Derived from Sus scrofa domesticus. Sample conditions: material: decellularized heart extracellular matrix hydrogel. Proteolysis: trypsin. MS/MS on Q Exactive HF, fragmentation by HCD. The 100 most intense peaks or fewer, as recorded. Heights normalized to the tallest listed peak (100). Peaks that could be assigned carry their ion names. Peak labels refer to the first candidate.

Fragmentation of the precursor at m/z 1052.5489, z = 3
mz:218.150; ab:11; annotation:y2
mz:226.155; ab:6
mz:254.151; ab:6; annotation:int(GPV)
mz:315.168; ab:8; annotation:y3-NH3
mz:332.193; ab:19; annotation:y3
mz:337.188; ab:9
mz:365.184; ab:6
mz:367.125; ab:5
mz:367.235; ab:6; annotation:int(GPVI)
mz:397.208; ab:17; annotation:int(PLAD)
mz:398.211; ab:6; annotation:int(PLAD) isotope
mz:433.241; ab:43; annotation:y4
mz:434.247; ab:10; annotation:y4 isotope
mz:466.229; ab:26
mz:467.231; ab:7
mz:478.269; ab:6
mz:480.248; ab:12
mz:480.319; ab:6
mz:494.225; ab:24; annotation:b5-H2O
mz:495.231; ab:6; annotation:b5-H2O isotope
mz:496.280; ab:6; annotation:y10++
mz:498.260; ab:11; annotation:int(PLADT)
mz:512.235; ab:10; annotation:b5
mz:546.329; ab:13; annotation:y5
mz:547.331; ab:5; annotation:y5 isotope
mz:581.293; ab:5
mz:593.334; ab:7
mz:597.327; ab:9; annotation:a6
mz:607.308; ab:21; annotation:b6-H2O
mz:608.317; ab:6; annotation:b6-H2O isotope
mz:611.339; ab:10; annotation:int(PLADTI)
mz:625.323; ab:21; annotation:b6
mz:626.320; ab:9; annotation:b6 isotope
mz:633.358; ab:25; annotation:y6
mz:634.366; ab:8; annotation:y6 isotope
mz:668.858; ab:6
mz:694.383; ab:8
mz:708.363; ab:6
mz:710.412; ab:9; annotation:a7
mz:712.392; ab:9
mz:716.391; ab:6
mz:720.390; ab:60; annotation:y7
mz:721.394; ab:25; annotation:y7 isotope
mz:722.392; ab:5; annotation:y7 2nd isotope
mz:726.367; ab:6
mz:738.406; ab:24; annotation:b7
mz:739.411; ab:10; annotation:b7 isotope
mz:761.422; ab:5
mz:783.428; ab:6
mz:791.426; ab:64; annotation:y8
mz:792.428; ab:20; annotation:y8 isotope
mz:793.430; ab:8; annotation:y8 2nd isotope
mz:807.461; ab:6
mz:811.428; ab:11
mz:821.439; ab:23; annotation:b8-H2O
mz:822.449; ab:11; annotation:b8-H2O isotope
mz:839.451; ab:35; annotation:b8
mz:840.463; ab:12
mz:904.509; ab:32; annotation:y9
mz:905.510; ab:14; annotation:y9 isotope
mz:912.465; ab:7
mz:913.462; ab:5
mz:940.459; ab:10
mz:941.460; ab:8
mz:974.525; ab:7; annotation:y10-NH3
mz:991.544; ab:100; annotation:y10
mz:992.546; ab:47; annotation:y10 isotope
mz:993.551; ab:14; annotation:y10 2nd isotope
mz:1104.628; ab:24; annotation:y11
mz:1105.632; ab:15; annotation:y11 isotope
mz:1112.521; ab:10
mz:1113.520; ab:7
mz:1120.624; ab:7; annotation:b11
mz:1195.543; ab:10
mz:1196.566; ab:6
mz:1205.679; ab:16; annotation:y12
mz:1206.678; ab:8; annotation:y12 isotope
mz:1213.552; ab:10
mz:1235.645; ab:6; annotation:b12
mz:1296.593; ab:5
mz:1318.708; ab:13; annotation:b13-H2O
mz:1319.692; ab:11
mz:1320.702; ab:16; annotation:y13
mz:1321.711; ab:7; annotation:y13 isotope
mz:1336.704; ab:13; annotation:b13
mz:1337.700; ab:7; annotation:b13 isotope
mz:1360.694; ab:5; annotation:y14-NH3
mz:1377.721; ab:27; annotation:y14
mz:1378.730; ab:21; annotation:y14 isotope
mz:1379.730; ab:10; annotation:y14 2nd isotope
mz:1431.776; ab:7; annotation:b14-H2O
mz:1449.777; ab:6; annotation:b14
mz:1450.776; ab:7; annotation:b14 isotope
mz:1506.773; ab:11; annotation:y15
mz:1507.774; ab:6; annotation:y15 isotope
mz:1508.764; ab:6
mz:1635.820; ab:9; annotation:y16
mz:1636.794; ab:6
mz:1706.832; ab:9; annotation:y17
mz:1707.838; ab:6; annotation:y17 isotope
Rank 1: EEGPVILTPLADTIAEEGDTISLASSITNAK (0.99)
Measured neutral mass: 3154.625 Da; Stretches of unproven order: E1-V5, P9-A11, A30-K31